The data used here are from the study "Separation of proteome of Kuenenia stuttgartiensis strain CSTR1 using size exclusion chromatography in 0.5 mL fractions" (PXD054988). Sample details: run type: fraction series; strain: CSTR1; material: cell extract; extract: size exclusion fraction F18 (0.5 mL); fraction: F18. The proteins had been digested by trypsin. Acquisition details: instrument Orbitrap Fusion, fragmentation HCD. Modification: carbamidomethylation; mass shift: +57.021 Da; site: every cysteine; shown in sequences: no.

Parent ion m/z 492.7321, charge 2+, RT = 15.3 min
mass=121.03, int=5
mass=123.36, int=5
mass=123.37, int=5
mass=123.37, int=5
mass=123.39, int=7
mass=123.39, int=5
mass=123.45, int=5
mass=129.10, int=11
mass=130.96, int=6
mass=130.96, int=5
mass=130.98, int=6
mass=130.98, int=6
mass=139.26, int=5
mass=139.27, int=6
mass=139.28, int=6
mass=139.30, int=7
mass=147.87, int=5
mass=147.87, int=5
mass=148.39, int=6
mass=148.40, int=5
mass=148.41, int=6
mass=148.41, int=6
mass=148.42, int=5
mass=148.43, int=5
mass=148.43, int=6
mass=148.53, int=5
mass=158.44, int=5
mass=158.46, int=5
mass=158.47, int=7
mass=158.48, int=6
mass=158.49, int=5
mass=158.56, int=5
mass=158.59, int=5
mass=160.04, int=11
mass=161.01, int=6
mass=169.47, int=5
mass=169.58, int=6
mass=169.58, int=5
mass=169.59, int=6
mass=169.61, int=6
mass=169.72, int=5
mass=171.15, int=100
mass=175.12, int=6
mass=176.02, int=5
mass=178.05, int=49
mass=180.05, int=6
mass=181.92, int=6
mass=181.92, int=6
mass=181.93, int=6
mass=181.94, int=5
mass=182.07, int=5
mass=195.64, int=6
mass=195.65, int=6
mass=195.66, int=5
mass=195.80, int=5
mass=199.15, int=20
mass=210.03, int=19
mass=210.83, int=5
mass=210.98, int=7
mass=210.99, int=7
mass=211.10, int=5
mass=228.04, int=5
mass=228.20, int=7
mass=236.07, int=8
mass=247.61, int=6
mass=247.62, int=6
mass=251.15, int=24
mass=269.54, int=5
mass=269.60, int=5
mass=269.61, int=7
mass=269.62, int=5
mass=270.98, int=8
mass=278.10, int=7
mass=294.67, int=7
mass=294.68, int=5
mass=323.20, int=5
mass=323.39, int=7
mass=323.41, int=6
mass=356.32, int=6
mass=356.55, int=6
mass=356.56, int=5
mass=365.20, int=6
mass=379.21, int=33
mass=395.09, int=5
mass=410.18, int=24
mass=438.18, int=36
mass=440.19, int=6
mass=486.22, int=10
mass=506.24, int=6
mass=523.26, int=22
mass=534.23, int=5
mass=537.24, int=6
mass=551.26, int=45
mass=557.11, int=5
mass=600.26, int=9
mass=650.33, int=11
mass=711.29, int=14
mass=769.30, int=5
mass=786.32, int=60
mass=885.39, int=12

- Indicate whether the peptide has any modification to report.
  No reportable modification.

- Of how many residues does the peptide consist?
  9 residues long.

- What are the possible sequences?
  1) VVGENHICG [0.98]

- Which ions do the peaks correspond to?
  171.15: a2, 199.15: b2, 236.07: y2, 365.20: internal-NHI, 438.18: internal-GENH, 486.22: y4, 600.26: y5, 711.29: y6-H2O, 769.30: y7-NH3, 786.32: y7, 885.39: y8